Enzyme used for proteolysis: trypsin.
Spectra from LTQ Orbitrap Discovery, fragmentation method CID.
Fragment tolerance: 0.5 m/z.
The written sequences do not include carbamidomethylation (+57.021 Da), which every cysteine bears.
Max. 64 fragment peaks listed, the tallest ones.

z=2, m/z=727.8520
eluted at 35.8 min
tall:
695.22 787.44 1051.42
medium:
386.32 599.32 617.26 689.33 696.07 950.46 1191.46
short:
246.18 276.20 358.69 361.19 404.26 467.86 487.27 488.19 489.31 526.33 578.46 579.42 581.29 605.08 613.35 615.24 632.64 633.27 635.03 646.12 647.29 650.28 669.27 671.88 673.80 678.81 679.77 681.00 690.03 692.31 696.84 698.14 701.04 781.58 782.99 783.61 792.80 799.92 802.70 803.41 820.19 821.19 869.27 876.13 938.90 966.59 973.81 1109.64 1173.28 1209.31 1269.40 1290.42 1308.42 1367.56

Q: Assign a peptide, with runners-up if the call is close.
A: QGW[Dioxidation]TYGIQQDVK
P(correct): 0.90
Also possible: -

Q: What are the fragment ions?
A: 246.18 = y_2 | 361.19 = y_3 | 489.31 = y_4 | 617.26 = y_5 | 787.44 = y_7 | 950.46 = y_8 | 1051.42 = y_9 | 526.33 = y_9++ | 404.26 = b_3 | 966.59 = b_8 | 1209.31 = b_10 | 599.32 = y_5-H2O | 386.32 = b_3-H2O | 487.27 = b_4-H2O | 650.28 = b_5-H2O | 820.19 = b_7-H2O | 1191.46 = b_10-H2O | 1290.42 = b_11-H2O

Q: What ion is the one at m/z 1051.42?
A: That peak, m/z 1051.42, is y_9: the last 9 residues (TYGIQQDVK), charge 1+.